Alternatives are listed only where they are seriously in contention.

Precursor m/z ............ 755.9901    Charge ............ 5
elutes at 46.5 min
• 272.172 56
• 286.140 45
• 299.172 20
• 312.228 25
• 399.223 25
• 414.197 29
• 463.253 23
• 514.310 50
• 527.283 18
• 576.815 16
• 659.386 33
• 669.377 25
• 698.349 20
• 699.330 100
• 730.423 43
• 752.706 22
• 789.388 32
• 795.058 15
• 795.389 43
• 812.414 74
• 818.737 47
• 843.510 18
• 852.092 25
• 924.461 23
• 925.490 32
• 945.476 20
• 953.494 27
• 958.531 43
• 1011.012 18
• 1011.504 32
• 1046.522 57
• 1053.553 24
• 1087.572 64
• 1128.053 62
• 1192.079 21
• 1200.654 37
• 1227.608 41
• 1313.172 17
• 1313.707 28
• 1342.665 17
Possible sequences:
- (cam)-LDIGQDLIQVAVAQYADTVRPEFYFNTHPNKR, 35%
Precursor neutral mass: 3774.914 Da
Peak annotations: 286.140 b2 | 299.172 int IGQ | 399.223 b3 | 414.197 int DIGQ | 514.310 y4 | 699.330 b6 | 795.058 y19+++ | 795.389 b7-NH3 | 812.414 b7 | 818.737 y20+++ | 925.490 b8 | 953.494 y15++ | 1011.012 y16++ | 1046.522 y17++ | 1053.553 b9 | 1128.053 y18++ | 1192.079 y19++ | 1227.608 y20++

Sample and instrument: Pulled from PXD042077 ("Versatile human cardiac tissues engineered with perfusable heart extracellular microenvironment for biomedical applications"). The biological material was derived from Sus scrofa domesticus. Porcine hearts decellularized and processed to ECM hydrogel; bottom-up proteomics digestion; LC-MS/MS on Q Exactive HF. Recorded for this sample: material: decellularized heart extracellular matrix hydrogel. The digestion used trypsin. Instrument: Q Exactive HF (fragmentation by HCD).